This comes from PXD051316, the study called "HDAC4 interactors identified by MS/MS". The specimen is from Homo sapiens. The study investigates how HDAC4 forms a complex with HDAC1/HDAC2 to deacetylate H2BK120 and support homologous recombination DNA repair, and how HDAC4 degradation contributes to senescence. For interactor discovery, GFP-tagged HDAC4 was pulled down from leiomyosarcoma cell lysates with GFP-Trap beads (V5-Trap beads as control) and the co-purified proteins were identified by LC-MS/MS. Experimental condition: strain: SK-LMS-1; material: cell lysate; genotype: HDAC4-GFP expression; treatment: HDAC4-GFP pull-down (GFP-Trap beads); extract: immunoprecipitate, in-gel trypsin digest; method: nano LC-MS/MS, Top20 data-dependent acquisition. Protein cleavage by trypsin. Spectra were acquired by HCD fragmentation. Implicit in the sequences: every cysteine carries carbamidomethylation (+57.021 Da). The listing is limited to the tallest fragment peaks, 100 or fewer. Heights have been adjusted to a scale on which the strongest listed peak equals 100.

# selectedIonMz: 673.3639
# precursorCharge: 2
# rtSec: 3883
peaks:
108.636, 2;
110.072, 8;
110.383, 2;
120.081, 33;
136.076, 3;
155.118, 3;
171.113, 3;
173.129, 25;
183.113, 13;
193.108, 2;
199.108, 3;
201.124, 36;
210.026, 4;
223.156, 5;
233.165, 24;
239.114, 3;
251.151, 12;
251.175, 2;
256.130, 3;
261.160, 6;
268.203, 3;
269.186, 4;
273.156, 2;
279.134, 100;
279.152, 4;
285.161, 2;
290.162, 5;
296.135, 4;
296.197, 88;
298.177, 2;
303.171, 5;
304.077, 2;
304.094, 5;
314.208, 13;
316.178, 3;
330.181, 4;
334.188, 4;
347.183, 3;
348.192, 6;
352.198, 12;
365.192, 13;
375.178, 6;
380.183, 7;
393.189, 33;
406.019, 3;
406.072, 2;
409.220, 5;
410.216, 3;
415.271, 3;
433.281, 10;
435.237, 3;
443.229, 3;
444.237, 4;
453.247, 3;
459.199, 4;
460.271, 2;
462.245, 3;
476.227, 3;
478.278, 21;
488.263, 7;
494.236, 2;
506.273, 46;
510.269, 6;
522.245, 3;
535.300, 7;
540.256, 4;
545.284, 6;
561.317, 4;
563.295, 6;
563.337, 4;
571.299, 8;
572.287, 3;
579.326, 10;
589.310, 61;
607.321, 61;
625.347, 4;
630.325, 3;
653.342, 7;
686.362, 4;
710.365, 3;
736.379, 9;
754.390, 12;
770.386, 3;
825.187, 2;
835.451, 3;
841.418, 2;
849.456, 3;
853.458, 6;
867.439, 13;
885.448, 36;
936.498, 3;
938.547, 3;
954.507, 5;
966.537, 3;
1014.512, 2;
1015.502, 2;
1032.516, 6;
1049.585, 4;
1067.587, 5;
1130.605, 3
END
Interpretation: LSLFPGTHLTPY
How sure: 99%
Competing matches: n/a
Modified residues: none
Chemical formula: C65H96N14O17
Calculated monoisotopic mass: 1344.7078 Da
Mass error: +4.1 ppm
Matched intensity: 66%
Precursor neutral mass: 1344.713 Da
Stretches of unproven order: L1-S2, P5-T7, P11-Y12
Marked peaks: [(110.072, "imm H"), (120.081, "imm F"), (136.076, "imm Y"), (171.113, "internal TP-CO"), (173.129, "a2+"), (183.113, "b2-H2O+"), (199.108, "internal TP"), (201.124, "b2+"), (223.156, "internal HL-CO"), (233.165, "internal LF-CO"), (239.114, "internal TH"), (251.151, "internal HL"), (256.130, "internal PGT"), (261.160, "internal LF"), (279.134, "y2+"), (296.135, "internal GTH"), (296.197, "b3-H2O+"), (314.208, "b3+"), (330.181, "internal SLF-H2O"), (334.188, "internal THL-H2O"), (348.192, "internal SLF"), (352.198, "internal THL"), (380.183, "y3+"), (393.189, "internal PGTH"), (409.220, "internal GTHL"), (443.229, "y8++"), (453.247, "internal THLT"), (506.273, "internal PGTHL"), (607.321, "internal PGTHLT"), (630.325, "y5+"), (770.386, "y7-H2O+"), (835.451, "b8-H2O+"), (853.458, "b8+"), (867.439, "y8-H2O+"), (885.448, "y8+"), (938.547, "a9+"), (966.537, "b9+"), (1014.512, "y9-H2O+"), (1032.516, "y9+"), (1049.585, "b10-H2O+"), (1067.587, "b10+")]